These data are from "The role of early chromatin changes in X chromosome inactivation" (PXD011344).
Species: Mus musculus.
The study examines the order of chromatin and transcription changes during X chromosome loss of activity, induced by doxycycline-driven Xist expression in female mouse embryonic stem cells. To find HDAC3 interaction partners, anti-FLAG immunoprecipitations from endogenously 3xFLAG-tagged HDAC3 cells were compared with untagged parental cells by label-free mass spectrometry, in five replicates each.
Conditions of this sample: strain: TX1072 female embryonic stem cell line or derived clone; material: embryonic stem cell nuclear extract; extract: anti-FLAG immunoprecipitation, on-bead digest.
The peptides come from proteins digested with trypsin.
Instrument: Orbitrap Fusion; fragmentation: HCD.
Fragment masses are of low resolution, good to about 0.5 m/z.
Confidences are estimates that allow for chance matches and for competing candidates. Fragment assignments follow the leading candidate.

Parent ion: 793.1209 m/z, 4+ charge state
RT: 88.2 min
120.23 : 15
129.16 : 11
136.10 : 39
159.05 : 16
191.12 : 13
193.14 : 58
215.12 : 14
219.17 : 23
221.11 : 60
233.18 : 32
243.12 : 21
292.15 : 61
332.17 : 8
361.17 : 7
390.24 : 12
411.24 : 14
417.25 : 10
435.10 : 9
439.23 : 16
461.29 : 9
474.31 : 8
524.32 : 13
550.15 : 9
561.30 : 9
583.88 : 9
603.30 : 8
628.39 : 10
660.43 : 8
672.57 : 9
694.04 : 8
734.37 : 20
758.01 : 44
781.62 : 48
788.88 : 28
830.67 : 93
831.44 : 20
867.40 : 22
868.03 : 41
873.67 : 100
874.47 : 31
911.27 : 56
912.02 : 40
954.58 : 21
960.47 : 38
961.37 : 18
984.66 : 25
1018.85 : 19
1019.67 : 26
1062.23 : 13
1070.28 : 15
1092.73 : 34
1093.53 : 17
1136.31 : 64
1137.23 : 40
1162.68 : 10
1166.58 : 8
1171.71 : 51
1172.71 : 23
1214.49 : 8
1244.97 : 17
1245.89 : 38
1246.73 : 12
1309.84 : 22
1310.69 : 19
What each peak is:
F immonium: 120.23
Y immonium: 136.10
a2: 193.14
y2-NH3: 215.12
b2: 221.11
b3: 292.15
y3: 361.17
a4: 411.24
b4: 439.23
y4: 474.31
a5: 524.32
y10^2: 583.88
y5: 603.30
y6: 734.37
y20^3: 758.01
y21^3: 781.62
y22^3: 830.67
y23^3: 873.67
y24^3: 911.27
y17^2: 954.58
y25^3: 960.47
y18^2: 1018.85
y19^2: 1092.73
y20^2: 1136.31
y21-H2O^2: 1162.68
y10: 1166.58
y21^2: 1171.71
y22^2: 1244.97
y23^2: 1309.84
Sequence: GYAFIEFASFEDAKEALNSCNKMEIEGR - 0.99
Monoisotopic mass: 3168.4532 Da
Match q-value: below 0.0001
Precursor neutral mass: 3168.454 Da